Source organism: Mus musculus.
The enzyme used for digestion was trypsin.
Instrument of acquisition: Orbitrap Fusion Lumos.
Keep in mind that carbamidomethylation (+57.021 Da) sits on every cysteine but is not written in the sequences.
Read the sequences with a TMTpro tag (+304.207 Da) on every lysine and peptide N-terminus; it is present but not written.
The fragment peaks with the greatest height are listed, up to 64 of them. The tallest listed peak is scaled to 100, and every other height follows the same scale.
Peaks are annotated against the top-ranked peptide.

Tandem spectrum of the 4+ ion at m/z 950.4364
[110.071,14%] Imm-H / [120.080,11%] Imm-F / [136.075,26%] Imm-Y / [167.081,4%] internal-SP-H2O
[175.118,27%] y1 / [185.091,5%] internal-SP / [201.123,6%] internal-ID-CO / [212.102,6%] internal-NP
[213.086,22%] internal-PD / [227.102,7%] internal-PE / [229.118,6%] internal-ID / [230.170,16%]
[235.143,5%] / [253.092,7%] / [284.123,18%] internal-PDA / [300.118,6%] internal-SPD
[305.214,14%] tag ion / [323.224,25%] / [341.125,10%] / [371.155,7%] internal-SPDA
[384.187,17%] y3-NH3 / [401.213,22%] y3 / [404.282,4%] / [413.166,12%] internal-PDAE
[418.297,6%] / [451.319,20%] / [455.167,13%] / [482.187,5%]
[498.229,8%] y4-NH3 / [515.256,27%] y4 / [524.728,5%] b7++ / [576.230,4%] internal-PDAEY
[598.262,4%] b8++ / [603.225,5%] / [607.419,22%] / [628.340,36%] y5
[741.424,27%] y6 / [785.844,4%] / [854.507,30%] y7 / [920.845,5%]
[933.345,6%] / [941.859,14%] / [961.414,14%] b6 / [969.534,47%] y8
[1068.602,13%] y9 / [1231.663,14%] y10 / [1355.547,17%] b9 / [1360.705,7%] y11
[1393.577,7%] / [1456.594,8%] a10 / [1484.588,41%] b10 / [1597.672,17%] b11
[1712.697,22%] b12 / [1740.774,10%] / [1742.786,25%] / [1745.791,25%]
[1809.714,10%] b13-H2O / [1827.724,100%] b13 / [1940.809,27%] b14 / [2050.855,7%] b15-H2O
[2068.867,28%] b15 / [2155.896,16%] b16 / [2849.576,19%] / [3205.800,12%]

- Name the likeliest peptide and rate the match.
  HDDSSDSFCEIDDIQSPDAEYVDLLLNPER, probability 99%

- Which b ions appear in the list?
  b6, b7, b8, b9, b10, b11, b12, b13, b14, b15 and b16.

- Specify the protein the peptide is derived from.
  ERO1-like protein alpha (Ero1a, Q8R180), residues 157 to 186.